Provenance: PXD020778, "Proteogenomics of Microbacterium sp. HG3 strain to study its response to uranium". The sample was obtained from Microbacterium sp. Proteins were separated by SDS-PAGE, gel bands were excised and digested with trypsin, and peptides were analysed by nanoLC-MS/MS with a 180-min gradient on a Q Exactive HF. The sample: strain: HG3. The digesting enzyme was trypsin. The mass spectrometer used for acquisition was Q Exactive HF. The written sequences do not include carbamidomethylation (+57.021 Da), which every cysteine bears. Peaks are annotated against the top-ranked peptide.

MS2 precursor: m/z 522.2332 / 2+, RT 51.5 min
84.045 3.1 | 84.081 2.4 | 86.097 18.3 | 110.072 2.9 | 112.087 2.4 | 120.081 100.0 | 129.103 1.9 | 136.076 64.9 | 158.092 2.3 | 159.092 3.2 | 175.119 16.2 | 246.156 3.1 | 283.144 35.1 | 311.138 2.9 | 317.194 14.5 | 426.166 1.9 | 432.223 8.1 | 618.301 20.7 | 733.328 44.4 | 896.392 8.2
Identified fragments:
y1	175.119
y2	246.156
y3	317.194
y4	432.223
y5	618.301
y6	733.328
y7	896.392
b2	311.138
b3	426.166
y1-NH3	158.092
a2	283.144
imm. R-NH3	112.087
imm. F	120.081
imm. Y	136.076
imm. W	159.092
Best match: FYDWDAAR
How sure: 0.99
PTMs: none
Elemental formula: C49H62N12O14
Monoisotopic mass: 1042.4508 Da
Matched intensity: 92%
Backbone bonds with an ion: 7 of 7
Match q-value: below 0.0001
Precursor neutral mass: 1042.452 Da